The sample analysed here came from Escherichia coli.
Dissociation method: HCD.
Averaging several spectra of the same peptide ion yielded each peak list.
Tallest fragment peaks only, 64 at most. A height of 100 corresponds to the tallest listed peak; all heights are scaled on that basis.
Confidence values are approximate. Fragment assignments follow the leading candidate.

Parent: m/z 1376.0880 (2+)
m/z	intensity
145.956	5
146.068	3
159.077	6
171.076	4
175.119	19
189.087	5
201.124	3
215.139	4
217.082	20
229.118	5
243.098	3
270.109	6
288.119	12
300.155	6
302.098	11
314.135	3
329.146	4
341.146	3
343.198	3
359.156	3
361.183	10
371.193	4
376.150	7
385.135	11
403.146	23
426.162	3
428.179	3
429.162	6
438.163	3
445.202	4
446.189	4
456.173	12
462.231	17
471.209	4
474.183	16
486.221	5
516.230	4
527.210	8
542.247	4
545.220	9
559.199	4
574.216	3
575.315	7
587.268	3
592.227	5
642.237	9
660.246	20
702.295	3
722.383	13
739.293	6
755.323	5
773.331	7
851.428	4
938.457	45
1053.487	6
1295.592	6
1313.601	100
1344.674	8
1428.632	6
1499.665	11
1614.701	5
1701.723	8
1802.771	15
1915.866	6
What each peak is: y1 = 175.119, y3 = 361.183, y4 = 462.231, y5 = 575.315, y6 = 722.383, y7 = 851.428, y8 = 938.457, y9 = 1053.487, b2 = 217.082, b3 = 288.119, b4 = 403.146, b5 = 474.183, b6 = 545.220, b7 = 660.246, b8 = 773.331, y4-NH3 = 445.202, b3-H2O = 270.109, b4-H2O = 385.135, b5-H2O = 456.173, b6-H2O = 527.210, b7-H2O = 642.237, b8-H2O = 755.323, a2 = 189.087, a5 = 446.189, internal-TG = 159.077, internal-DL-CO = 201.124, internal-IT = 215.139, internal-DL = 229.118, internal-ADL = 300.155, internal-DAD = 302.098, internal-ADAA = 329.146, internal-AADL = 371.193
Likeliest peptide: TDADAADLITSDC[Carbamidomethyl]DPHDSEFITGER
Est. probability: 99%
Molecular formula: C112H171N31O48S
Calculated mass: 2750.1613 Da